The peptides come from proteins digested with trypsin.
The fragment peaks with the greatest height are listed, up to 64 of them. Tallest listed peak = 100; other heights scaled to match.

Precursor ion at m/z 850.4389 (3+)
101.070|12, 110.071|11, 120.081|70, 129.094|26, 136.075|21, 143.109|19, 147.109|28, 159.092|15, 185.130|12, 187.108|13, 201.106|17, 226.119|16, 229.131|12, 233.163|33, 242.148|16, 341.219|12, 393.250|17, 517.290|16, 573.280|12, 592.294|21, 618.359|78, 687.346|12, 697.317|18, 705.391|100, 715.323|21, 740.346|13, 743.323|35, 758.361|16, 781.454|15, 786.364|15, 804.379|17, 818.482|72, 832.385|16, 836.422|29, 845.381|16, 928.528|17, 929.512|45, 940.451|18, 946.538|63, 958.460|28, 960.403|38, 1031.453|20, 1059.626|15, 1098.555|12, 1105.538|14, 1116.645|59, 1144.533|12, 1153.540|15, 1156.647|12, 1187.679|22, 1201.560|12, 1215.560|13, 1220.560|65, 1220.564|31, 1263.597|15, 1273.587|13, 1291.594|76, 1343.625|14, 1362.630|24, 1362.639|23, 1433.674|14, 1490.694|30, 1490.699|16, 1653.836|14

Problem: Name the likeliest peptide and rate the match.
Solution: FLGDTHSSIFDAAAGIQLSPQFVK, probability 99%

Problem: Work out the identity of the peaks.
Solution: y_6 705.39, y_5 618.36, b_12 1291.59, y_7 818.48, imm(F) 120.08, b_11 1220.56, y_8 946.54, y_10 1116.65, y_8-NH3 929.51, a_2 233.16, b_15 1490.69, b_9 958.46, b_13 1362.63, y_11 1187.68, b_9-H2O 940.45, y_8-H2O 928.53, y_3 393.25, int IQ 242.15, b_7 758.36, b_8 845.38, int PQ 226.12, y_9 1059.63, a_12 1263.60, b_14 1433.67, b_10 1105.54, b_12-H2O 1273.59, b_7-H2O 740.35, imm(Q) 101.07, imm(H) 110.07

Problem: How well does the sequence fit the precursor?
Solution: Using the theoretical m/z of 850.4393, one obtains an error of -0.5 ppm.

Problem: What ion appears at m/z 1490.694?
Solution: The m/z 1490.694 peak is b_15, meaning the first 15 residues (FLGDTHSSIFDAAAG), charge 1+.

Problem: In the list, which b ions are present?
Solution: b7, b8, b9, b10, b11, b12, b13, b14 and b15.

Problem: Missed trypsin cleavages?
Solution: The peptide contains none.